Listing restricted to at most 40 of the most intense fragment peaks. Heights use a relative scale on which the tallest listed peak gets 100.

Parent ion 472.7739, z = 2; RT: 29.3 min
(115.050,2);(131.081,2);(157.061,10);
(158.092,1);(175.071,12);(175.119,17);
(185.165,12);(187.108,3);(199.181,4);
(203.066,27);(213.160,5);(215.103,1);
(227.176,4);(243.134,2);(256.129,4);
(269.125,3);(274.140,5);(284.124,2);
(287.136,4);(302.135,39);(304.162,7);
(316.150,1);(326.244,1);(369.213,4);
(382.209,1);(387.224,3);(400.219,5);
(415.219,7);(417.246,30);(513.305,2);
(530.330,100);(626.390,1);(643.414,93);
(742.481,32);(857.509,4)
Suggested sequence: SDVIILER
Confidence: very high, 99%
Modified residues: none
Monoisotopic mass: 943.5338 Da
Mass error: -0.6 ppm
Matched intensity: 94%
Taxon: Ferrimicrobium acidiphilum
Neutral mass: 943.533 Da
Labelled peaks:
(115.050,2) = n/a;(131.081,2) = n/a;(157.061,10) = n/a;
(158.092,1) = y1-NH3+;(175.071,12) = a2+;(175.119,17) = y1+;
(185.165,12) = internal VI-CO;(187.108,3) = internal DV-CO;(199.181,4) = internal II-CO;
(203.066,27) = b2+;(213.160,5) = internal VI;(215.103,1) = internal DV;
(227.176,4) = internal II;(243.134,2) = internal LE;(256.129,4) = n/a;
(269.125,3) = n/a;(274.140,5) = a3+;(284.124,2) = b3-H2O+;
(287.136,4) = y2-NH3+;(302.135,39) = b3+;(304.162,7) = y2+;
(316.150,1) = n/a;(326.244,1) = internal VII;(369.213,4) = n/a;
(382.209,1) = n/a;(387.224,3) = a4+;(400.219,5) = y3-NH3+;
(415.219,7) = b4+;(417.246,30) = y3+;(513.305,2) = y4-NH3+;
(530.330,100) = y4+;(626.390,1) = y5-NH3+;(643.414,93) = y5+;
(742.481,32) = y6+;(857.509,4) = y7+

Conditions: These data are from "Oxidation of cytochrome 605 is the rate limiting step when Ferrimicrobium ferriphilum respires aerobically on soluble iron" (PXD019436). The sample comes from Ferrimicrobium acidiphilum DSM 19497. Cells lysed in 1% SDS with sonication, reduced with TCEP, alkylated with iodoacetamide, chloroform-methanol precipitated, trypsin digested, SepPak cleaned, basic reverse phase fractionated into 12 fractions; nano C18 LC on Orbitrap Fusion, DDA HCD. Sample details: strain: DSM 19497; material: cells. Proteins were digested with trypsin. The instrument was Orbitrap Fusion, and the fragmentation method was HCD.